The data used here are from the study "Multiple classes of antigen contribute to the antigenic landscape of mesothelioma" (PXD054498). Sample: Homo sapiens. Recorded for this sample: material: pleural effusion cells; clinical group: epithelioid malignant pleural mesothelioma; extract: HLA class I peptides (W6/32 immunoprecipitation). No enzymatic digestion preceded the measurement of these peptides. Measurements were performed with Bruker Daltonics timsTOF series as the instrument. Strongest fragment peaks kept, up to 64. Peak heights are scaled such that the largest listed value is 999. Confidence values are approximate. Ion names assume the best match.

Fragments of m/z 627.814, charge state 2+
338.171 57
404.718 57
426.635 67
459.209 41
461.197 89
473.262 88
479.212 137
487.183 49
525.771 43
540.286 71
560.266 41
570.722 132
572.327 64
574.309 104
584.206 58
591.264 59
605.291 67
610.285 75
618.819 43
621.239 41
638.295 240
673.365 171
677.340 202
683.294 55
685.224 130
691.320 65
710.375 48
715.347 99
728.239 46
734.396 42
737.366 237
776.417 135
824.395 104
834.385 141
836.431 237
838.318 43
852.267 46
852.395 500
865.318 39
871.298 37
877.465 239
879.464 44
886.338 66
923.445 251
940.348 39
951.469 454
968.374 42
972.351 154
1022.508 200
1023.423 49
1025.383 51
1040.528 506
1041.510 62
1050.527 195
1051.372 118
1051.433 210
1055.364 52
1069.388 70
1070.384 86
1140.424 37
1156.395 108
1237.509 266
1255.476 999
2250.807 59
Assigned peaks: b4-H2O (461.20) | internal VHHV (473.26) | b4 (479.21) | b9²⁺ (525.77) | y4 (540.29) | b5-H2O (560.27) | parent-H2O²⁺ (618.82) | y5 (677.34) | b6 (715.35) | y6 (776.42) | a7 (824.40) | b7-H2O (834.39) | b7 (852.40) | y7 (877.47) | b8 (951.47) | y8-H2O (1022.51) | y8 (1040.53) | b9 (1050.53)
Possible peptides: {"DVYTVHHVVW": "near certain"}
Mods: none | Elemental formula: C60H83N15O15 | Theoretical neutral mass: 1253.6193 Da | Matched intensity: 39% | Bond coverage: 8 of 9 | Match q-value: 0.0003 | Protein: Microtubule-associated serine/threonine-protein kinase 3 (MAST3, O60307) | Taxon: Homo sapiens | Neutral mass: 1253.613 Da